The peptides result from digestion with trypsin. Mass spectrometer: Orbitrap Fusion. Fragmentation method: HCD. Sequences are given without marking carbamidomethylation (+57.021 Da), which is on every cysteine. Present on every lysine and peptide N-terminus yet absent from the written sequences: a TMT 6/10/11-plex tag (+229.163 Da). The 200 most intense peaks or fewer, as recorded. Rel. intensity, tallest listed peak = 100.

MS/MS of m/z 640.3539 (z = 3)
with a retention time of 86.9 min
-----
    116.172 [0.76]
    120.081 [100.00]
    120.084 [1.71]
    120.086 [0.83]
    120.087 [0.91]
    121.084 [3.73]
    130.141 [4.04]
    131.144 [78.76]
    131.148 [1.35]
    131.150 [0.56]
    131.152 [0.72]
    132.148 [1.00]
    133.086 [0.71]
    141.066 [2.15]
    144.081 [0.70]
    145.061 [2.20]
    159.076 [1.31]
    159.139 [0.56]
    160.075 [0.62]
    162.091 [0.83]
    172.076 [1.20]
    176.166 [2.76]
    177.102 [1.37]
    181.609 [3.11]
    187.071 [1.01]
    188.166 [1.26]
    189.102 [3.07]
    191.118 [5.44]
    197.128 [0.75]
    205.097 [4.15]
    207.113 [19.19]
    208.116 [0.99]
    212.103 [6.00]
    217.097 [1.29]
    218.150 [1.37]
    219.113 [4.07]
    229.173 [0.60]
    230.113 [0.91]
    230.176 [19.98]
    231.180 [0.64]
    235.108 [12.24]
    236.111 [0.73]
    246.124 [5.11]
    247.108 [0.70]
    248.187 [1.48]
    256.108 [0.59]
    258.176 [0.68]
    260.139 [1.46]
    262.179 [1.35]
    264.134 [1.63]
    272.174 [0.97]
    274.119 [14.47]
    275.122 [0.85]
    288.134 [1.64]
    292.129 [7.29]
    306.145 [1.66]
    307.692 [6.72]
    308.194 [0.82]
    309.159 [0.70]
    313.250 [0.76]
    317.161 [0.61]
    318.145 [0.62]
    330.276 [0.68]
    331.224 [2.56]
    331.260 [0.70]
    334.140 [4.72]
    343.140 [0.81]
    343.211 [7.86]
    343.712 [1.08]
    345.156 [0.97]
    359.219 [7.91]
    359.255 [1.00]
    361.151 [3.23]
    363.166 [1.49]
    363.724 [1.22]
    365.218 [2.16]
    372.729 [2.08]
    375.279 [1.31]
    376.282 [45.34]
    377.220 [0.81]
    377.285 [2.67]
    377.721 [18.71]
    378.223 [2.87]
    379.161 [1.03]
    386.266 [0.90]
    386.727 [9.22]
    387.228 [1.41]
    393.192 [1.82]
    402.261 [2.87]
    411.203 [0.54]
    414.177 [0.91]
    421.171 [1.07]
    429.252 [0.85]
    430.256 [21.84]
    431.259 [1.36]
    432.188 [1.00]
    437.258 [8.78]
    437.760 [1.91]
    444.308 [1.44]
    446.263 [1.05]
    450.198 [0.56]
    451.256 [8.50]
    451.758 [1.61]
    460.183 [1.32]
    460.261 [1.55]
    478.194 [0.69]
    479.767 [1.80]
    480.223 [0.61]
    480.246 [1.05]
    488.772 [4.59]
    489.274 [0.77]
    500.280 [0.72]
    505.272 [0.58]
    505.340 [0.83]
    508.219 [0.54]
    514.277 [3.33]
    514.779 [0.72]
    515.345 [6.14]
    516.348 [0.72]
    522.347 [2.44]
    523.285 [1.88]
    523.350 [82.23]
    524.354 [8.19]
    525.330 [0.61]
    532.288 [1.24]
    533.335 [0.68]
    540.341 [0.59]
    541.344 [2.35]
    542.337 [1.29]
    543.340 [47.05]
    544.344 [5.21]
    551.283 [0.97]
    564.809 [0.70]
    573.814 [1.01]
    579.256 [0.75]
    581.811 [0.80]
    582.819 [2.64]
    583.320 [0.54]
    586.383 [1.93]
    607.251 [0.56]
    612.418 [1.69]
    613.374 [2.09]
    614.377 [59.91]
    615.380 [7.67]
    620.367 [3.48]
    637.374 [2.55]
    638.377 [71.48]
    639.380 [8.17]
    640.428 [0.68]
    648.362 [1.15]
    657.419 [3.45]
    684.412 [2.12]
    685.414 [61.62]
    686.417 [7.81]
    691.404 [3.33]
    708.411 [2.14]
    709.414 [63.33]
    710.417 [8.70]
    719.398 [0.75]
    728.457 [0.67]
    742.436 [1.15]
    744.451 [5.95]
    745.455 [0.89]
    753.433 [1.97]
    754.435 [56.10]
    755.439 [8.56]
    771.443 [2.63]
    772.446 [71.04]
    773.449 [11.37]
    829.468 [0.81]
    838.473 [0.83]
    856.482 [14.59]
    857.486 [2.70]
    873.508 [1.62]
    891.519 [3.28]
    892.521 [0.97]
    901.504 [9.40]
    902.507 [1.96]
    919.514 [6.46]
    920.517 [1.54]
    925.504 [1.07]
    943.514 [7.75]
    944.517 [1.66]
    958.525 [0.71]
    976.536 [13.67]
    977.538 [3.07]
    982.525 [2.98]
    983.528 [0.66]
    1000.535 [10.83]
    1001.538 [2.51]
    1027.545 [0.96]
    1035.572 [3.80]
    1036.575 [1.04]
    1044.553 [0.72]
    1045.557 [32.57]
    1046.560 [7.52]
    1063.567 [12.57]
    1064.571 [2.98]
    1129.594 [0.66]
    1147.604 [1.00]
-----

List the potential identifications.
EAIAASFGSFADFK (almost certain, 99%)

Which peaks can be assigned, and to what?
Imm-F at 120.08 | tag reporter at 130.14 | tag reporter at 131.14 | tag reporter at 131.15 | tag reporter at 131.15 | internal-AS-H2O at 141.07 | internal-GS at 145.06 | internal-AS at 159.08 | internal-FG-CO at 177.10 | internal-AD at 187.07 | internal-FA-CO at 191.12 | internal-FG at 205.10 | internal-SF-CO at 207.11 | internal-SF-CO isotope at 208.12 | internal-AAS-H2O at 212.10 | internal-SF-H2O at 217.10 | internal-FA at 219.11 | internal-AAS at 230.11 | internal-SF at 235.11 | internal-SF isotope at 236.11 | y2^2 at 262.18 | internal-SFG-H2O at 274.12 | internal-SFG-H2O isotope at 275.12 | internal-ASF-H2O at 288.13 | internal-SFG at 292.13 | internal-ASF at 306.15 | a1 at 331.22 | internal-FAD at 334.14 | b1 at 359.22 | y1-NH3 at 359.26 | internal-ASFG at 363.17 | y1 at 376.28 | y1 isotope at 377.29 | a2 at 402.26 | b2 at 430.26 | b2 isotope at 431.26 | y2-H2O at 505.34 | a3 at 515.35 | a3 isotope at 516.35 | y2 at 523.35 | y2 isotope at 524.35 | b3-H2O at 525.33 | b3 at 543.34 | b3 isotope at 544.34 | a4 at 586.38 | b4 at 614.38 | b4 isotope at 615.38 | y3-H2O at 620.37 | y3 at 638.38 | y3 isotope at 639.38 | a5 at 657.42 | b5 at 685.41 | b5 isotope at 686.42 | y4-H2O at 691.40 | y4 at 709.41 | y4 isotope at 710.42 | a6 at 744.45 | a6 isotope at 745.46 | b6-H2O at 754.44 | b6-H2O isotope at 755.44 | b6 at 772.45 | b6 isotope at 773.45 | y5-H2O at 838.47 | y5 at 856.48 | y5 isotope at 857.49 | a7 at 891.52 | a7 isotope at 892.52 | b7-H2O at 901.50 | b7-H2O isotope at 902.51 | b7 at 919.51 | b7 isotope at 920.52 | y6-H2O at 925.50 | y6 at 943.51 | y6 isotope at 944.52 | b8-H2O at 958.53 | b8 at 976.54 | b8 isotope at 977.54 | y7-H2O at 982.53 | y7-H2O isotope at 983.53 | y7 at 1000.54 | y7 isotope at 1001.54 | a9 at 1035.57 | a9 isotope at 1036.58 | b9-H2O at 1045.56 | b9-H2O isotope at 1046.56 | b9 at 1063.57 | b9 isotope at 1064.57 | y8-H2O at 1129.59 | y8 at 1147.60

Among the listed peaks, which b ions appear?
b1, b2, b3, b4, b5, b6, b7, b8 and b9.

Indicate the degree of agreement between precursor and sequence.
Calculated m/z 640.3487 implies an error of +8.2 ppm.